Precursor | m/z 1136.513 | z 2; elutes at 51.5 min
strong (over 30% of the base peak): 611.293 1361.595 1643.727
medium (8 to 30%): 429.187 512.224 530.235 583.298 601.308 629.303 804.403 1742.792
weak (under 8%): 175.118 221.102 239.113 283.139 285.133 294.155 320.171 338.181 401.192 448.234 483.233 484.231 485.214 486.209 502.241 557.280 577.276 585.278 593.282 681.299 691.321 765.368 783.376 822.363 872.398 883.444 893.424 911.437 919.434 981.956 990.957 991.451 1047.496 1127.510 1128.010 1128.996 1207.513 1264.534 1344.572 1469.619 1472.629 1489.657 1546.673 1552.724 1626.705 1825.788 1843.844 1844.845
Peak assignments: 175.118: y1, 221.102: internal HT-H2O, 239.113: internal HT, 283.139: internal PGQ, 285.133: internal FH, 320.171: internal HTV-H2O, 338.181: internal HTV, 401.192: a4, 429.187: b4, 448.234: y3, 502.241: a5, 512.224: b5-H2O, 530.235: b5, 577.276: y4, 601.308: a6, 611.293: b6-H2O, 629.303: b6, 681.299: y11^2, 691.321: y5, 765.368: b8-H2O, 783.376: b8, 804.403: y6, 822.363: y14^2, 883.444: a9, 893.424: b9-H2O, 911.437: b9, 919.434: y7, 981.956: y17-H2O^2, 990.957: y17^2, 991.451: y17^2 isotope, 1047.496: y8, 1127.510: precursor-H2O^2, 1128.010: precursor-NH3^2, 1207.513: y9, 1264.534: y10, 1344.572: y11-NH3, 1361.595: y11, 1472.629: y12-NH3, 1489.657: y12, 1546.673: y13, 1626.705: y14-NH3, 1643.727: y14, 1742.792: y15, 1843.844: y16, 1844.845: y16 isotope
Assignment: SGFHTVPGQPGC[Carbamidomethyl]QDINEC[Carbamidomethyl]LR
Match confidence: 99%
Modified residues: carbamidomethylation on C12 and carbamidomethylation on C18 | Molecular formula: C94H146N30O32S2 | Bond coverage: 16 of 19 | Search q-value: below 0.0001 | Protein match: Prolow-density lipoprotein receptor-related protein 1 (LRP1, Q07954) | Organism: Homo sapiens | Observed mass: 2271.011 Da | Stretches of unproven order: S1-F3, C18-L19

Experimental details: Sample species: Homo sapiens. The digesting enzyme was trypsin. The spectra were recorded on Orbitrap Fusion Lumos.